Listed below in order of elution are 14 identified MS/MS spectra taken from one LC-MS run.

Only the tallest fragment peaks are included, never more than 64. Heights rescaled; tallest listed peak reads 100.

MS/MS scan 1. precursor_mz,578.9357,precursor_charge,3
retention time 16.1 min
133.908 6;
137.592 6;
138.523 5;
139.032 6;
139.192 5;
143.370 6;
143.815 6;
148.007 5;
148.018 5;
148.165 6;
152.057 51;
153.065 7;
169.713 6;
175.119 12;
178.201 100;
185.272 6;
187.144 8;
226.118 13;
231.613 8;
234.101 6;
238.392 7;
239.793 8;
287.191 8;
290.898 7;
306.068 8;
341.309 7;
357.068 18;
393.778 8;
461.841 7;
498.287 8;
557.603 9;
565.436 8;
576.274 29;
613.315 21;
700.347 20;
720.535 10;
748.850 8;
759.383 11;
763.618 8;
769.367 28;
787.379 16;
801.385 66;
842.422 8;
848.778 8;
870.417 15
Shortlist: {"(tmt)-GPNDSSM(ox)PQAASGDR": "almost certain"}
Modifications: a TMT 6/10/11-plex tag on the N-terminus and oxidation on M7
Organism: Mus musculus
Annotated peaks: {"y1+": 175.119, "b1+": 287.191, "b3+": 498.287, "parent-CH4SO+++": 557.603, "y6+": 576.274, "b4+": 613.315, "b5+": 700.347, "a6+": 759.383, "b6-H2O+": 769.367, "b6+": 787.379, "y8+": 801.385, "b7-CH4SO+": 870.417}

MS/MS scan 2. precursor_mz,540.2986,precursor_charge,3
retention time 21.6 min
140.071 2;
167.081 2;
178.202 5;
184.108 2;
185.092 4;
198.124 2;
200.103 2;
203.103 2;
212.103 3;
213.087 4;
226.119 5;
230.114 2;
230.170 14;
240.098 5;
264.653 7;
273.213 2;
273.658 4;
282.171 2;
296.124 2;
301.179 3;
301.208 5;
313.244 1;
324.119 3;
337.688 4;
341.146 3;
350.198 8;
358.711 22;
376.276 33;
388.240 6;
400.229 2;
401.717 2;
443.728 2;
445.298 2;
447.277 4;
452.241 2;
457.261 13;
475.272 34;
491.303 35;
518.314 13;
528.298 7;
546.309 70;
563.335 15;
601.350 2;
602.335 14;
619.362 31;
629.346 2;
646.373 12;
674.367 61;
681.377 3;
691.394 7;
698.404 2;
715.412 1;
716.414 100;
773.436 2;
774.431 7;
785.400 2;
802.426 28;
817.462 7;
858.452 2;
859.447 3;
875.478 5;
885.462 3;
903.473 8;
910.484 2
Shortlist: {"(tmt)-ASSAQQTPQDK(tmt)": "almost certain"}
Modifications: a TMT 6/10/11-plex tag on the N-terminus and a TMT 6/10/11-plex tag on K11
Organism: Mus musculus
Annotated peaks: {"int. PQ-CO": 198.124, "int. AQ": 200.103, "int. QT-H2O": 212.103, "int. PQ": 226.119, "int. QT": 230.114, "cleaved tag": 230.170, "a1+": 273.213, "y3-H2O++": 301.179, "b1+": 301.208, "int. PQD": 341.146, "y4-NH3++": 350.198, "y4++": 358.711, "y1+": 376.276, "b2+": 388.240, "y5-H2O++": 400.229, "a3+": 447.277, "b3-H2O+": 457.261, "b3+": 475.272, "y2+": 491.303, "a4+": 518.314, "b4-H2O+": 528.298, "b4+": 546.309, "y3-H2O+": 601.350, "y3-NH3+": 602.335, "y3+": 619.362, "a5+": 646.373, "b5+": 674.367, "y4-H2O+": 698.404, "y4+": 716.414, "a6+": 774.431, "b6-NH3+": 785.400, "b6+": 802.426, "y5+": 817.462, "a7+": 875.478, "b7-H2O+": 885.462, "b7+": 903.473}

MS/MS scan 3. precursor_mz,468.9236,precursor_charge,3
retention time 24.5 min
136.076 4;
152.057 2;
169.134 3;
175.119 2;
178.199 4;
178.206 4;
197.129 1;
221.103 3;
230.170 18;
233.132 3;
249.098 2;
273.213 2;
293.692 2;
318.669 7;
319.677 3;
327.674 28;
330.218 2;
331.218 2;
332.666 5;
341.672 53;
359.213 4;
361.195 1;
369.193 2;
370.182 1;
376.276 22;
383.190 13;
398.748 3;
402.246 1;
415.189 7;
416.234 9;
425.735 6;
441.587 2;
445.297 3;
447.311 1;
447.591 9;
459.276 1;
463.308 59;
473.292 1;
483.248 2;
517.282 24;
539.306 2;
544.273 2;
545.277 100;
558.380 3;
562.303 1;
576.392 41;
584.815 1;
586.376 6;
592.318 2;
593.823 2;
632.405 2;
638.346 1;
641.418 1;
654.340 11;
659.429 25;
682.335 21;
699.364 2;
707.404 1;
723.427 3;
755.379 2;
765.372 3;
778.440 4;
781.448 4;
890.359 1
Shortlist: {"(tmt)-EGEHM(ox)LSK(tmt)": "almost certain"}
Modifications: a TMT 6/10/11-plex tag on the N-terminus, oxidation on M5 and a TMT 6/10/11-plex tag on K8
Organism: Mus musculus
Annotated peaks: {"cleaved tag": 230.170, "a1+": 331.218, "b4-H2O++": 332.666, "b4++": 341.672, "b1+": 359.213, "y1+": 376.276, "b5++": 415.189, "b2+": 416.234, "y2-H2O+": 445.297, "parent-CH4SO+++": 447.591, "y2+": 463.308, "a3+": 517.282, "b3+": 545.277, "y3-H2O+": 558.380, "y3+": 576.392, "a4+": 654.340, "y4-CH4SO+": 659.429, "b4+": 682.335, "y4+": 723.427, "b5-CH4SO+": 765.372}

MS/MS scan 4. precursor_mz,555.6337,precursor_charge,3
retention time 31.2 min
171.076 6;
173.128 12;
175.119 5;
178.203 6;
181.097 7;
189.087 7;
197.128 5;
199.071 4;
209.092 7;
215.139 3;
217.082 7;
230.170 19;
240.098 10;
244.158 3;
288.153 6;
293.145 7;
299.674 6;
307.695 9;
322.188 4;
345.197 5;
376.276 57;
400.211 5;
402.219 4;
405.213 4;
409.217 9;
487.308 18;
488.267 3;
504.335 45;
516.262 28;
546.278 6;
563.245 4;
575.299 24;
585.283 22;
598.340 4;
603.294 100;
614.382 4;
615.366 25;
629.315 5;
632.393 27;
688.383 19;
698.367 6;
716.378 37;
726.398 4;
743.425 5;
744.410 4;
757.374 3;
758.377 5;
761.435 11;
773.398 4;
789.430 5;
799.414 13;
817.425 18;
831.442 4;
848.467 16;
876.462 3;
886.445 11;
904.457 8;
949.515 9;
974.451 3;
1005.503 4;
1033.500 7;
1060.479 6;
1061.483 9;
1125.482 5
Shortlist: {"(tmt)-DGNSLTSEQQK(tmt)": "almost certain"}
Modifications: a TMT 6/10/11-plex tag on the N-terminus and a TMT 6/10/11-plex tag on K11
Organism: Mus musculus
Annotated peaks: {"int. TS-H2O": 171.076, "int. TS": 189.087, "int. LT-H2O": 197.128, "int. SE-H2O": 199.071, "int. LT": 215.139, "int. SE": 217.082, "cleaved tag": 230.170, "y2-NH3++": 244.158, "b1+": 345.197, "y1+": 376.276, "b2+": 402.219, "y2-NH3+": 487.308, "a3+": 488.267, "y2+": 504.335, "b3+": 516.262, "a4+": 575.299, "b4-H2O+": 585.283, "b4+": 603.294, "y3-H2O+": 614.382, "y3-NH3+": 615.366, "y3+": 632.393, "a5+": 688.383, "b5-H2O+": 698.367, "b5+": 716.378, "y4-H2O+": 743.425, "y4-NH3+": 744.410, "y4+": 761.435, "a6+": 789.430, "b6-H2O+": 799.414, "b6+": 817.425, "y5-NH3+": 831.442, "y5+": 848.467, "a7+": 876.462, "b7-H2O+": 886.445, "b7+": 904.457, "y6+": 949.515, "a8+": 1005.503, "b8+": 1033.500}

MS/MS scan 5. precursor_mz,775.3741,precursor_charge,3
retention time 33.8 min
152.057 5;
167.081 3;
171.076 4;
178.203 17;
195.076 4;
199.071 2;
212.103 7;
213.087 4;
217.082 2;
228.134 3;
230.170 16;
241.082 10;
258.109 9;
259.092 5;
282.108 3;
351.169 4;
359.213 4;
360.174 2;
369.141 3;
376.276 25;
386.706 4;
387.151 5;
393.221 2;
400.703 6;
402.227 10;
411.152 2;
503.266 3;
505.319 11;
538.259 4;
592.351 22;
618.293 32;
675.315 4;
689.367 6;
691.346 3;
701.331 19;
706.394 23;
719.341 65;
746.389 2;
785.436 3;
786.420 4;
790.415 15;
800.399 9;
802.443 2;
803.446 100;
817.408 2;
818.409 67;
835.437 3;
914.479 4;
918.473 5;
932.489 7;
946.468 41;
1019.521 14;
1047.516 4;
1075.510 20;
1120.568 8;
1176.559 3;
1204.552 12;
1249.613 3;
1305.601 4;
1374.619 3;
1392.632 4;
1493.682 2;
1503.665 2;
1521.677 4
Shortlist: {"(tmt)-ESGDTVQEETSEPNSEK(tmt)": "almost certain"}
Modifications: a TMT 6/10/11-plex tag on the N-terminus and a TMT 6/10/11-plex tag on K17
Organism: Mus musculus
Annotated peaks: {"int. DT-H2O": 199.071, "int. PN": 212.103, "int. DT": 217.082, "int. VQ": 228.134, "cleaved tag": 230.170, "int. EE-H2O": 241.082, "int. QE": 258.109, "int. EE": 259.092, "b1+": 359.213, "int. QEE-H2O": 369.141, "y1+": 376.276, "int. QEE": 387.151, "y5-H2O++": 393.221, "y5++": 402.227, "b3+": 503.266, "y2+": 505.319, "y3+": 592.351, "b4+": 618.293, "y4-NH3+": 689.367, "a5+": 691.346, "b5-H2O+": 701.331, "y4+": 706.394, "b5+": 719.341, "y5-H2O+": 785.436, "y5-NH3+": 786.420, "a6+": 790.415, "b6-H2O+": 800.399, "y5+": 803.446, "b6+": 818.409, "y6-H2O+": 914.479, "a7+": 918.473, "y6+": 932.489, "b7+": 946.468, "y7+": 1019.521, "a8+": 1047.516, "b8+": 1075.510, "y8+": 1120.568, "a9+": 1176.559, "b9+": 1204.552, "y9+": 1249.613, "b10+": 1305.601, "b11-H2O+": 1374.619, "b11+": 1392.632, "a12+": 1493.682, "b12-H2O+": 1503.665, "b12+": 1521.677}

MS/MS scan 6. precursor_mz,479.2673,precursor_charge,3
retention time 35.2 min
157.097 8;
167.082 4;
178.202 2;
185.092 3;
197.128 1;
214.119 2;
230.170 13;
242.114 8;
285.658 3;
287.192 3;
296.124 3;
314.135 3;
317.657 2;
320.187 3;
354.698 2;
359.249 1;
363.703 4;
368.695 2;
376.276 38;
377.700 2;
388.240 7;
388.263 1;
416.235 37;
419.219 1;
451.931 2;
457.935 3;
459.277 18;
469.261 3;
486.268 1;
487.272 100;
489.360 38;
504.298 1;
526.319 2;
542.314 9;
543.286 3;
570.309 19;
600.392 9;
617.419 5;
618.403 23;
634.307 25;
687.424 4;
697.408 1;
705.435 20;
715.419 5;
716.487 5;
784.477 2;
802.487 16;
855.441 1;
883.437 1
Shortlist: {"(tmt)-GEAM(ox)PSELK(tmt)": "almost certain"}
Modifications: a TMT 6/10/11-plex tag on the N-terminus, oxidation on M4 and a TMT 6/10/11-plex tag on K9
Organism: Mus musculus
Annotated peaks: {"int. PS-CO": 157.097, "int. PS-H2O": 167.082, "int. PS": 185.092, "cleaved tag": 230.170, "b1+": 287.192, "int. PSE-H2O": 296.124, "int. PSE": 314.135, "y1-NH3+": 359.249, "y1+": 376.276, "a2+": 388.240, "b2+": 416.235, "parent-CH4SO+++": 457.935, "a3+": 459.277, "b3-H2O+": 469.261, "b3+": 487.272, "y2+": 489.360, "b4-CH4SO+": 570.309, "y3-H2O+": 600.392, "y3+": 618.403, "b4+": 634.307, "y4-H2O+": 687.424, "y4+": 705.435, "y5-H2O+": 784.477, "y5+": 802.487, "b7-CH4SO+": 883.437}

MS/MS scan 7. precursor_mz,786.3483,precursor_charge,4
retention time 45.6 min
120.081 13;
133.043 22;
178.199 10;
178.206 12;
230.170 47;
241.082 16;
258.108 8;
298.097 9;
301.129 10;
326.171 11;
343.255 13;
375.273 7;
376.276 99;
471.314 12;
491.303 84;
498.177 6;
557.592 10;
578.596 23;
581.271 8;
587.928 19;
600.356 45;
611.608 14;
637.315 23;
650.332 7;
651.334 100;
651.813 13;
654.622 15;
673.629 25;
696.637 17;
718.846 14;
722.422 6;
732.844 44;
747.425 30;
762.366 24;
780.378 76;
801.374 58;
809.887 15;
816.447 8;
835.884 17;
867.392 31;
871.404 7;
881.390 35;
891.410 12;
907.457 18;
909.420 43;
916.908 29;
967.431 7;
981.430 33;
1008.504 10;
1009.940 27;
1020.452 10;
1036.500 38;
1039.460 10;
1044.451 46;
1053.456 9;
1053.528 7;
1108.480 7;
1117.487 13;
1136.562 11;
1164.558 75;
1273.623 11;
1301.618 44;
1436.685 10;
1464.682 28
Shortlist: {"(tmt)-IQEFC(cam)EQHYHC(cam)AEGSQEEC(cam)DK(tmt)": "almost certain"}
Modifications: a TMT 6/10/11-plex tag on the N-terminus, carbamidomethylation on C5, carbamidomethylation on C11, carbamidomethylation on C19 and a TMT 6/10/11-plex tag on K21
Organism: Mus musculus
Annotated peaks: {"immonium F": 120.081, "immonium C(cam)": 133.043, "cleaved tag": 230.170, "int. QE": 258.108, "int. HC(cam)": 298.097, "int. HY": 301.129, "y3++": 326.171, "b1+": 343.255, "y1+": 376.276, "b2+": 471.314, "y2+": 491.303, "int. HC(cam)AE": 498.177, "b11+++": 587.928, "b3+": 600.356, "b12+++": 611.608, "y3+": 651.334, "b13+++": 654.622, "b14+++": 673.629, "b9++": 732.844, "b4+": 747.425, "y4-H2O+": 762.366, "y4+": 780.378, "b10++": 801.374, "b11++": 881.390, "y5-H2O+": 891.410, "b5+": 907.457, "y5+": 909.420, "b12++": 916.908, "b13++": 981.430, "a6+": 1008.504, "b14++": 1009.940, "y6-NH3+": 1020.452, "b6+": 1036.500, "b15-H2O++": 1044.451, "b15++": 1053.456, "b16-H2O++": 1108.480, "b16++": 1117.487, "a7+": 1136.562, "b7+": 1164.558, "a8+": 1273.623, "b8+": 1301.618, "a9+": 1436.685, "b9+": 1464.682}

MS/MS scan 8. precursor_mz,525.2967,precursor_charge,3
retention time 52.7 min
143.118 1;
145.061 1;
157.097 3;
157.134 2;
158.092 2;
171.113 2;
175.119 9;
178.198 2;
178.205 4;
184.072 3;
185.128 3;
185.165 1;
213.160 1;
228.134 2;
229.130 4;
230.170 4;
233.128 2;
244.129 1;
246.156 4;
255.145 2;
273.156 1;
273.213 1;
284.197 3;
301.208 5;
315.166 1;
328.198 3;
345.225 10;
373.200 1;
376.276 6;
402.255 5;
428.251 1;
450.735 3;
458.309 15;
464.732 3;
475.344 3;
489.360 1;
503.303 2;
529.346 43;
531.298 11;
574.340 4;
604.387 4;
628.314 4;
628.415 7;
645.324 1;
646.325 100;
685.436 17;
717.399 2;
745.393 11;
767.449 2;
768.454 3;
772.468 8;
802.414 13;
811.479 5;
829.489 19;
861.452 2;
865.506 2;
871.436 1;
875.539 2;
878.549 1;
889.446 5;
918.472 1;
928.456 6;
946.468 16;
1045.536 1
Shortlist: {"(tmt)-ATEDVGSGVALVAR": "almost certain"}
Modifications: a TMT 6/10/11-plex tag on the N-terminus
Organism: Mus musculus
Annotated peaks: {"int. VA-CO": 143.118, "int. GS": 145.061, "int. VG": 157.097, "int. AL-CO": 157.134, "y1-NH3+": 158.092, "int. VA": 171.113, "y1+": 175.119, "int. AL": 185.128, "int. LV-CO": 185.165, "int. LV": 213.160, "int. GVA": 228.134, "y2-NH3+": 229.130, "cleaved tag": 230.170, "int. VGS": 244.129, "y2+": 246.156, "a1+": 273.213, "int. VAL": 284.197, "b1+": 301.208, "int. SGVA": 315.166, "y3-NH3+": 328.198, "y3+": 345.225, "b2+": 402.255, "y4+": 458.309, "a3+": 503.303, "y5+": 529.346, "b3+": 531.298, "b4-H2O+": 628.314, "y6+": 628.415, "b4+": 646.325, "y7+": 685.436, "a5+": 717.399, "b5+": 745.393, "y8+": 772.468, "b6+": 802.414, "y9-H2O+": 811.479, "y9+": 829.489, "a7+": 861.452, "b7-H2O+": 871.436, "b7+": 889.446, "a8+": 918.472, "b8-H2O+": 928.456, "b8+": 946.468, "b9+": 1045.536}

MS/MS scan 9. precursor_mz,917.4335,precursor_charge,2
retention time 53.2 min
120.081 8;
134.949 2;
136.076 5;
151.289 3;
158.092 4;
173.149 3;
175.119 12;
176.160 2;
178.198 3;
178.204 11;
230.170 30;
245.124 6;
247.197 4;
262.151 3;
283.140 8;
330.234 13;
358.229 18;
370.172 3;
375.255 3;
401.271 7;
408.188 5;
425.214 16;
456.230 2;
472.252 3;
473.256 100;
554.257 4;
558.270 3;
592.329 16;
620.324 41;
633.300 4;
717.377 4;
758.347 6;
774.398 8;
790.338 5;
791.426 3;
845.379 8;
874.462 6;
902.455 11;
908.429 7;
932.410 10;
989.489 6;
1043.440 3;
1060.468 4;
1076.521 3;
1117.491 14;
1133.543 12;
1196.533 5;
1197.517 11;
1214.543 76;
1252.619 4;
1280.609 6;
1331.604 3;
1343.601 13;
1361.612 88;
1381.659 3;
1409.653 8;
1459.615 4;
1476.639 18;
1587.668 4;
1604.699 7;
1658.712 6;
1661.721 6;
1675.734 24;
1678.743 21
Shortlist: {"(tmt)-QDFPGQSSGFEYSR": "almost certain"}
Modifications: a TMT 6/10/11-plex tag on the N-terminus
Organism: Mus musculus
Annotated peaks: {"immonium F": 120.081, "immonium Y": 136.076, "y1-NH3+": 158.092, "y1+": 175.119, "cleaved tag": 230.170, "y2-NH3+": 245.124, "y2+": 262.151, "int. PGQ": 283.140, "a1+": 330.234, "b1+": 358.229, "int. PGQS": 370.172, "y3-NH3+": 408.188, "y3+": 425.214, "b2-NH3+": 456.230, "b2+": 473.256, "y4+": 554.257, "a3+": 592.329, "b3+": 620.324, "b4+": 717.377, "y6+": 758.347, "b5+": 774.398, "y7+": 845.379, "a6+": 874.462, "b6+": 902.455, "parent-H2O++": 908.429, "y8+": 932.410, "b7+": 989.489, "y9-NH3+": 1043.440, "y9+": 1060.468, "b8+": 1076.521, "y10+": 1117.491, "b9+": 1133.543, "y11-H2O+": 1196.533, "y11-NH3+": 1197.517, "y11+": 1214.543, "a10+": 1252.619, "b10+": 1280.609, "y12-H2O+": 1343.601, "y12+": 1361.612, "a11+": 1381.659, "b11+": 1409.653, "y13-NH3+": 1459.615, "y13+": 1476.639}

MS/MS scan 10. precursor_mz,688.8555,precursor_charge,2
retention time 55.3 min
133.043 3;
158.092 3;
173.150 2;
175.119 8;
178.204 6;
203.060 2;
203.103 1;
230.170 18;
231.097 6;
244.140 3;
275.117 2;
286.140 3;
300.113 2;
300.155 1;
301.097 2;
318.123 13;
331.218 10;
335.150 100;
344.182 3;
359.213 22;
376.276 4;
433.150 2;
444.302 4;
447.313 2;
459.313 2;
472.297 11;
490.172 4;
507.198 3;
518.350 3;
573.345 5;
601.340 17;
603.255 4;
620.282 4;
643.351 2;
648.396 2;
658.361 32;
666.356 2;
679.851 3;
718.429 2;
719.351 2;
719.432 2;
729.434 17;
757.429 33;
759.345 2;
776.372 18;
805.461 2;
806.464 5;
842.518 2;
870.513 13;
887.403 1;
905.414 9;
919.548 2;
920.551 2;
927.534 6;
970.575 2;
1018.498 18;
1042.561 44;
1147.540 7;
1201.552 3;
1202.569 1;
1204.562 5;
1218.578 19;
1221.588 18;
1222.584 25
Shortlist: {"(tmt)-ELEGVLGDC(cam)R": "almost certain"}
Modifications: a TMT 6/10/11-plex tag on the N-terminus and carbamidomethylation on C9
Organism: Mus musculus
Annotated peaks: {"immonium C(cam)": 133.043, "y1-NH3+": 158.092, "y1+": 175.119, "cleaved tag": 230.170, "int. EGV": 286.140, "int. LEG": 300.155, "y2-NH3+": 318.123, "a1+": 331.218, "y2+": 335.150, "b1+": 359.213, "y3-NH3+": 433.150, "a2+": 444.302, "b2+": 472.297, "y4-NH3+": 490.172, "y4+": 507.198, "a3+": 573.345, "b3+": 601.340, "y5-NH3+": 603.255, "y5+": 620.282, "b4+": 658.361, "parent-H2O++": 679.851, "y6+": 719.351, "a5+": 729.434, "b5+": 757.429, "y7-NH3+": 759.345, "y7+": 776.372, "a6+": 842.518, "b6+": 870.513, "y8-H2O+": 887.403, "y8+": 905.414, "b7+": 927.534, "y9+": 1018.498, "b8+": 1042.561}

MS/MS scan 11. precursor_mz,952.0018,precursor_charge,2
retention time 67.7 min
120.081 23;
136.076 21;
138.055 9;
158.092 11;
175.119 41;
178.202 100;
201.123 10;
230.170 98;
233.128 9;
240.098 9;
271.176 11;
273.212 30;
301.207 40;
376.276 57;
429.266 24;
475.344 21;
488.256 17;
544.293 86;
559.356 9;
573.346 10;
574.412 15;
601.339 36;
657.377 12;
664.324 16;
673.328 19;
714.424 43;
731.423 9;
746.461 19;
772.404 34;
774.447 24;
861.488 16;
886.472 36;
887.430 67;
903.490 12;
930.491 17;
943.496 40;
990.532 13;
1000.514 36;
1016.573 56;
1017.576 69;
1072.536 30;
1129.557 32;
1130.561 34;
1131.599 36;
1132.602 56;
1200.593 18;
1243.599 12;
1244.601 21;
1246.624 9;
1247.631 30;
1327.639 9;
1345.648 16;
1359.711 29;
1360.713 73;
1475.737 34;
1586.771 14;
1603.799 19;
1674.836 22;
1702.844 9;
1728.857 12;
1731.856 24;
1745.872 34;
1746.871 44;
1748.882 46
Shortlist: {"(tmt)-AQDLDDLENTVATLR": "almost certain"}
Modifications: a TMT 6/10/11-plex tag on the N-terminus
Organism: Mus musculus
Annotated peaks: {"y1-NH3+": 158.092, "y1+": 175.119, "cleaved tag": 230.170, "y2-NH3+": 271.176, "a1+": 273.212, "b1+": 301.207, "b2+": 429.266, "b3+": 544.293, "y5+": 559.356, "b4+": 657.377, "b5+": 772.404, "y7+": 774.447, "b6+": 887.430, "y8+": 903.490, "parent-NH3++": 943.496, "b7+": 1000.514, "y9+": 1016.573, "y9+ iso1": 1017.576, "b8+": 1129.557, "b8+ iso1": 1130.561, "y10+": 1131.599, "b9+": 1243.599, "y11+": 1246.624, "y12+": 1359.711}

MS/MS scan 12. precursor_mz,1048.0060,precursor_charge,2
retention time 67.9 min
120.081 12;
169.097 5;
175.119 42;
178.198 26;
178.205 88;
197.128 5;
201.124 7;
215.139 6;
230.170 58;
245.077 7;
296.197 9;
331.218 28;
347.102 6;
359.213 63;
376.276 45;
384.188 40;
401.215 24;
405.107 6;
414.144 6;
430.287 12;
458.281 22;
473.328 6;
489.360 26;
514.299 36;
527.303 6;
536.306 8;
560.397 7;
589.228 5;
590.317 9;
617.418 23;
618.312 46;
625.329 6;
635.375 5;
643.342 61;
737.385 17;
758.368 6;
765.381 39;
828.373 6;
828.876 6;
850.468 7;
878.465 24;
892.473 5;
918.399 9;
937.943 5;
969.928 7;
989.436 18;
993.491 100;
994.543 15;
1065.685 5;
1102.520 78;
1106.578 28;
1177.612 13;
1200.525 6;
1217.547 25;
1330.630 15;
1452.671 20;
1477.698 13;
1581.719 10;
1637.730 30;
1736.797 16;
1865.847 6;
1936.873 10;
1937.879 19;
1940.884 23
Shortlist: {"(tmt)-EVC(cam)FIDIAC(cam)DEIPER": "almost certain"}
Modifications: a TMT 6/10/11-plex tag on the N-terminus, carbamidomethylation on C3 and carbamidomethylation on C9
Organism: Mus musculus
Annotated peaks: {"immonium F": 120.081, "y1+": 175.119, "cleaved tag": 230.170, "int. DE": 245.077, "a1+": 331.218, "int. AC(cam)D": 347.102, "b1+": 359.213, "y3-NH3+": 384.188, "y3+": 401.215, "int. C(cam)DE": 405.107, "a2+": 430.287, "b2+": 458.281, "y4+": 514.299, "a3+": 590.317, "b3+": 618.312, "y5-H2O+": 625.329, "y5+": 643.342, "a4+": 737.385, "y6+": 758.368, "b4+": 765.381, "a5+": 850.468, "b5+": 878.465, "y7+": 918.399, "y8+": 989.436, "b6+": 993.491, "y9+": 1102.520, "b7+": 1106.578, "b8+": 1177.612, "y10-NH3+": 1200.525, "y10+": 1217.547, "y11+": 1330.630, "b10+": 1452.671, "y12+": 1477.698, "b11+": 1581.719, "y13+": 1637.730, "y14+": 1736.797}

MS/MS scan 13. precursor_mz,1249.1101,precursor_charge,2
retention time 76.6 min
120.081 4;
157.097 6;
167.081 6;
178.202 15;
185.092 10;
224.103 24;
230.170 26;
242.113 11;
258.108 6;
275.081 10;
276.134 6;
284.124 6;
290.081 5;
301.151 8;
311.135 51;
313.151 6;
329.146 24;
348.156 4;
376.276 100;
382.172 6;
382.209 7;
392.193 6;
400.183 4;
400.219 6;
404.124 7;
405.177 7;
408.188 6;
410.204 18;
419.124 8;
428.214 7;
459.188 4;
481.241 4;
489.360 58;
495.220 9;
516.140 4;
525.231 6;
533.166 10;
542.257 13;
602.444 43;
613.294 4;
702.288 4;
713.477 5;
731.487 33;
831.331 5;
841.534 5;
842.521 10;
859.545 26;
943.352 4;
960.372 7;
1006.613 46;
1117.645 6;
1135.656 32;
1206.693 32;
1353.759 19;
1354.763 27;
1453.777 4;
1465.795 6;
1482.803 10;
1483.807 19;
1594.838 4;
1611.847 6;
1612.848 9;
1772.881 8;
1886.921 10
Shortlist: {"(ac)-AAPSGSVNC(cam)EEFAEFQELLK(tmt)": "almost certain"}
Modifications: acetylation on the N-terminus, carbamidomethylation on C9 and a TMT 6/10/11-plex tag on K20
Organism: Mus musculus
Annotated peaks: {"immonium F": 120.081, "a2+": 157.097, "b2-H2O+": 167.081, "b2+": 185.092, "int. PSG-H2O": 224.103, "cleaved tag": 230.170, "int. PSG": 242.113, "int. QE": 258.108, "int. NC(cam)": 275.081, "int. FQ": 276.134, "int. C(cam)E": 290.081, "int. SVN": 301.151, "int. APSG": 313.151, "int. PSGS": 329.146, "int. EFA": 348.156, "y1+": 376.276, "int. NC(cam)E": 404.124, "int. EFQ": 405.177, "b5-H2O+": 408.188, "int. C(cam)EE": 419.124, "int. PSGSV": 428.214, "y2+": 489.360, "b6-H2O+": 495.220, "int. NC(cam)EE": 533.166, "int. PSGSVN": 542.257, "y3+": 602.444, "y4-H2O+": 713.477, "y4+": 731.487, "y5-H2O+": 841.534, "y5-NH3+": 842.521, "y5+": 859.545, "y6+": 1006.613, "y7-H2O+": 1117.645, "y7+": 1135.656, "y8+": 1206.693, "y9+": 1353.759, "y9+ iso1": 1354.763, "y10+": 1482.803, "y10+ iso1": 1483.807, "y11+": 1611.847, "y11+ iso1": 1612.848}

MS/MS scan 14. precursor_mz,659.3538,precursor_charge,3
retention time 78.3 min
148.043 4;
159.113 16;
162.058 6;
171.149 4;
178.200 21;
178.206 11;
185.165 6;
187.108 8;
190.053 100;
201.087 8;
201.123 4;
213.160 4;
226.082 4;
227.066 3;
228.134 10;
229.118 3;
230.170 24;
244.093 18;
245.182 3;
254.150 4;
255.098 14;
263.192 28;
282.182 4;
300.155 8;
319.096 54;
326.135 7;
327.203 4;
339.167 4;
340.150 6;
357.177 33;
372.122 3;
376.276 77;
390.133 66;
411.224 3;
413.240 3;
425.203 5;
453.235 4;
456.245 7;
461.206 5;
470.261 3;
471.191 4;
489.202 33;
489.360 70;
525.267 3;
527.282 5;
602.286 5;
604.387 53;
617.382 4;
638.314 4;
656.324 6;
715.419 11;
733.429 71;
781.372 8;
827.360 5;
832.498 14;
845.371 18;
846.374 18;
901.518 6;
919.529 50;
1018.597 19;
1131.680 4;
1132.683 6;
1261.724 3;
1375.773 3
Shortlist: {"(ac)-M(ox)EAVLNELVSVEDLK(tmt)": "almost certain"}
Modifications: acetylation on the N-terminus, oxidation on M1 and a TMT 6/10/11-plex tag on K15
Organism: Mus musculus
Annotated peaks: {"int. VS-CO": 159.113, "a1+": 162.058, "int. VL-CO": 185.165, "int. VS": 187.108, "b1+": 190.053, "int. EA": 201.087, "int. VE-CO": 201.123, "int. VL": 213.160, "int. NE-H2O": 226.082, "int. LN": 228.134, "int. VE": 229.118, "cleaved tag": 230.170, "int. NE": 244.093, "y2++": 245.182, "b2-CH4SO+": 255.098, "int. EAV": 300.155, "b2+": 319.096, "b3-CH4SO+": 326.135, "int. VLN": 327.203, "int. LNE-H2O": 339.167, "int. LNE": 357.177, "b3-H2O+": 372.122, "y1+": 376.276, "b3+": 390.133, "int. EAVL": 413.240, "b4-CH4SO+": 425.203, "int. VLNE": 456.245, "a4+": 461.206, "int. LNEL": 470.261, "b4-H2O+": 471.191, "b4+": 489.202, "y2+": 489.360, "b5+": 602.286, "y3+": 604.387, "y4-H2O+": 715.419, "y4+": 733.429, "b7-CH4SO+": 781.372, "b7-H2O+": 827.360, "y5+": 832.498, "b7+": 845.371, "b7+ iso1": 846.374, "y6-H2O+": 901.518, "y6+": 919.529, "y7+": 1018.597, "y8+": 1131.680, "y8+ iso1": 1132.683}

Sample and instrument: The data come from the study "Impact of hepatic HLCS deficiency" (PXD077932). The biological material was derived from Mus musculus. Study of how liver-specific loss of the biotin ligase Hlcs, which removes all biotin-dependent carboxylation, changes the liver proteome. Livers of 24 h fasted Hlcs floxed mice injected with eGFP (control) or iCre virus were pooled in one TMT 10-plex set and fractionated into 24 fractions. The sample: run type: fraction series; material: liver; genotype: Hlcs floxed; time: 24 h fasted; tmt mix: eGFP-injected control and iCre-injected Hlcs liver knockout; fraction: 19. Proteins were subjected to digestion with trypsin. How were the spectra acquired? On Orbitrap Fusion Lumos, using HCD.